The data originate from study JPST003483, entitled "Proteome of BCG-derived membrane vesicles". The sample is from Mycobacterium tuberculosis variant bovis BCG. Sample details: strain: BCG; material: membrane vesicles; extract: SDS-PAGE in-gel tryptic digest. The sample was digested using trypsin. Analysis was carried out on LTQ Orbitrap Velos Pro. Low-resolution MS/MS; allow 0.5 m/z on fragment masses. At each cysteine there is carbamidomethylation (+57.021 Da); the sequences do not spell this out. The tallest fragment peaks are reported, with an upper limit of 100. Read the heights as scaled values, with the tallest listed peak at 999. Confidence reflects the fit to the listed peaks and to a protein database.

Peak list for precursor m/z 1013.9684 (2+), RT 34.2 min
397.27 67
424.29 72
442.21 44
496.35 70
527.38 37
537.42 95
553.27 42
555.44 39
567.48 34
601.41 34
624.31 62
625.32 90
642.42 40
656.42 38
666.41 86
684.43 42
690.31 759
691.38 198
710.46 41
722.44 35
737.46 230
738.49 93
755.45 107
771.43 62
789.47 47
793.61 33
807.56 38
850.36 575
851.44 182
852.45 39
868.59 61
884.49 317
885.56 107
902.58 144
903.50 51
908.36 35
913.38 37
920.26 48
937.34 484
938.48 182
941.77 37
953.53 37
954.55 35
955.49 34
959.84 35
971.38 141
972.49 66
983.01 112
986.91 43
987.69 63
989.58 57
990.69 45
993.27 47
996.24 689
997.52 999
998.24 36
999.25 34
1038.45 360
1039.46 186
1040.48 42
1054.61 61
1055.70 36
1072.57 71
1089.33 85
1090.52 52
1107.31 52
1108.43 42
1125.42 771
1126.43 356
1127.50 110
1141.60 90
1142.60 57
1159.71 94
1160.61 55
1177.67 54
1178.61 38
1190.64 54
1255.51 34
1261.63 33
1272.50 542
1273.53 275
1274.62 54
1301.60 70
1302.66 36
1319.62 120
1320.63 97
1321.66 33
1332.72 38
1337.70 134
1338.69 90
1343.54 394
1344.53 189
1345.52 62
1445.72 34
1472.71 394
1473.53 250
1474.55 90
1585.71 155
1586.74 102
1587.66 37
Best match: LGTGLIEAFSTSCPNCSGR
Confidence: very high, 99%
Close rivals: none found
Precursor error: -1.3 ppm | Intensity explained: 66% | Protein: Ribonuclease E (rne, P71905) | Protein's organism: Mycobacterium tuberculosis
Peak identities: y6 (690.31) | y7 +C (850.36) | y8 +S (937.34) | y9 +T (1038.45) | y10 +S (1125.42) | y11 +F (1272.50) | y12 +A (1343.54) | y13 +E (1472.71) | y14 +I (1585.71) | b5 (442.21) | b6 +I (555.44) | b7 +E (684.43) | b8 +A (755.45) | b9 +F (902.58) | b10 +S (989.58) | b12 +TS (1177.67) | b13 +C (1337.70) | y11-NH3 (1255.51) | b5-H2O (424.29) | b6-H2O (537.42) | b7-H2O (666.41) | b8-H2O (737.46) | b9-H2O (884.49) | b11-H2O (1072.57) | b12-H2O (1159.71) | b13-H2O (1319.62) | a6 (527.38) | a7 (656.42) | y6 M+1 (691.38) | b8-H2O M+1 (738.49) | y7 M+1 (851.44) | b9-H2O M+1 (885.56) | b9 M+1 (903.50) | y8 M+1 (938.48) | b10 M+1 (990.69) | y9 M+1 (1039.46) | y10 M+1 (1126.43) | b12-H2O M+1 (1160.61) | b12 M+1 (1178.61) | y11 M+1 (1273.53) | b13-H2O M+1 (1320.63) | b13 M+1 (1338.69) | y12 M+1 (1344.53) | y13 M+1 (1473.53) | y14 M+1 (1586.74)